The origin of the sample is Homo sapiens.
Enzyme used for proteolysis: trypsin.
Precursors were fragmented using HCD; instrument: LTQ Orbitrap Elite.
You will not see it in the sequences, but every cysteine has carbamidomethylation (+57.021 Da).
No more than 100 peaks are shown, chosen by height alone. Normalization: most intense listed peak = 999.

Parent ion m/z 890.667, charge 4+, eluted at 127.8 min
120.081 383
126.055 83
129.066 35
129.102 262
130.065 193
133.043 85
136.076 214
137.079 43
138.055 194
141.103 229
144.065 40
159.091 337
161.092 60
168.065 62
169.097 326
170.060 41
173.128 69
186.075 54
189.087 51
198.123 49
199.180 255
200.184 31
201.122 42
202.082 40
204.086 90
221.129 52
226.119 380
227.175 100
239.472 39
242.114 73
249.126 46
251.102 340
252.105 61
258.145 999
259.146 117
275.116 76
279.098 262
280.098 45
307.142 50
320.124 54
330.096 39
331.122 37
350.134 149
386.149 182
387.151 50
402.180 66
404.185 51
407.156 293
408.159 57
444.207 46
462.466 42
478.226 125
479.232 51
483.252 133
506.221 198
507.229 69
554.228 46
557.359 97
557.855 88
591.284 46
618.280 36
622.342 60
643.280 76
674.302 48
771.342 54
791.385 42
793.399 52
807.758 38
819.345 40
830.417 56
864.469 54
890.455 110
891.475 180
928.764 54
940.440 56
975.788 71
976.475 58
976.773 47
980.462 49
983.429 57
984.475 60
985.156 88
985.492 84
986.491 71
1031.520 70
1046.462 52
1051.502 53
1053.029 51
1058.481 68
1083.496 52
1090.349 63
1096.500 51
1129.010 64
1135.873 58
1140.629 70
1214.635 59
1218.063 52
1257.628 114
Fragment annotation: 161.092: y_2 +AA, 258.145: y_3 +P, 483.252: y_5 +PQ, 643.280: y_6 +C, 771.342: y_7 +Q, 279.098: b_2 +DY, 350.134: b_3 +A, 407.156: b_4 +G, 506.221: b_5 +V, 983.429: b_10, 1096.500: b_11 +L, 251.102: a_2, 478.226: a_5, 331.122: internal SDAG, 386.149: internal QCP, 402.180: internal LQC, 120.081: Imm-F, 133.043: Imm-C(cam), 136.076: Imm-Y, 137.079: Imm-Y 13C, 252.105: a_2 13C, 259.146: y_3 13C, 387.151: internal QCP 13C, 408.159: b_4 13C, 479.232: a_5 13C, 507.229: b_5 13C
Peptide: DYAGVFSDAGLTFTSSSGQQTAQRAELQCPQPAA (confidence 0.90)
PTMs: only the fixed ones
Monoisotopic mass: 3558.6321 Da
Explained intensity: 41%
Bonds covered: 11 of 33
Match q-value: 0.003
Organism: Homo sapiens
Specificity: one end was not made by the enzyme
Stretches of unproven order: D1-Y2, F6-G10, T12-L27, P30-Q31